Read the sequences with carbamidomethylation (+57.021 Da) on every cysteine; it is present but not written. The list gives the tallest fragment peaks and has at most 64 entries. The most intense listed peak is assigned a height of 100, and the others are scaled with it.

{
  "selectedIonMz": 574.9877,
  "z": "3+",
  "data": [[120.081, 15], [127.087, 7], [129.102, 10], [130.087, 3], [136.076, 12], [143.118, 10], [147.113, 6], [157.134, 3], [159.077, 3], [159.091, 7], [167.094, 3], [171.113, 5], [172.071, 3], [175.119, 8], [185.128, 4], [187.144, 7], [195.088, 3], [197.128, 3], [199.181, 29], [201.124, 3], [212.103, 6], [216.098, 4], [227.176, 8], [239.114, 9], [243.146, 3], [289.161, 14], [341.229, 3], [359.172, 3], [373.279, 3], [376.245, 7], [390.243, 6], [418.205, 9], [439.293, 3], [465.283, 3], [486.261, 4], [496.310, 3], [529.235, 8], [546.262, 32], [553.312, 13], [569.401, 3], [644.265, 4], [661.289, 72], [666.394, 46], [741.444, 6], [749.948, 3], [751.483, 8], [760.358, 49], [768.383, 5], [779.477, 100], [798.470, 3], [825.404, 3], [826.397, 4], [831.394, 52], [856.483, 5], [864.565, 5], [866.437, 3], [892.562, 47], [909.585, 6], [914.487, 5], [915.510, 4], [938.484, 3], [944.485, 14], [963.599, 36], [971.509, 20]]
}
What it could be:
#1 AIRPDLLLAVDQEGGR (confidence 99%)
PTMs: none; Elemental formula: C74H127N23O24; Intensity explained: 74%; Protein: Beta-hexosaminidase (nagZ, Q9HZK0); Position in protein: 52-67; Precursor neutral mass: 1721.941 Da; Residues the ladder does not order: A1-I2, P4-D5
Ions assigned: y1 at 175.119, y3 at 289.161, y4 at 418.205, y5 at 546.262, y6 at 661.289, y7 at 760.358, y8 at 831.394, y9 at 944.485, b2 at 185.128, b3 at 341.229, b5 at 553.312, b6 at 666.394, b7 at 779.477, b7(2+) at 390.243, b8 at 892.562, b9 at 963.599, y5-NH3 at 529.235, y6-NH3 at 644.265, a2 at 157.134, a7 at 751.483, a8 at 864.565, int(AV-CO) at 143.118, int(AV) at 171.113, int(LL-CO) at 199.181, int(LL) at 227.176

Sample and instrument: This sample is of Pseudomonas aeruginosa BWHPSA046 origin. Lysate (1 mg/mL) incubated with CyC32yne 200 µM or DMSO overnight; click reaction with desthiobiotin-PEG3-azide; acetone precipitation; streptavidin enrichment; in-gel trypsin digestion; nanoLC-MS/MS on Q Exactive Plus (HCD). Sample conditions: strain: PAO1; material: total cell lysate; extract: streptavidin enrichment of desthiobiotin-clicked proteins. Proteins were proteolysed with trypsin. Spectrometer: Q Exactive Plus. Note that fragments of known charge are reported as if singly charged.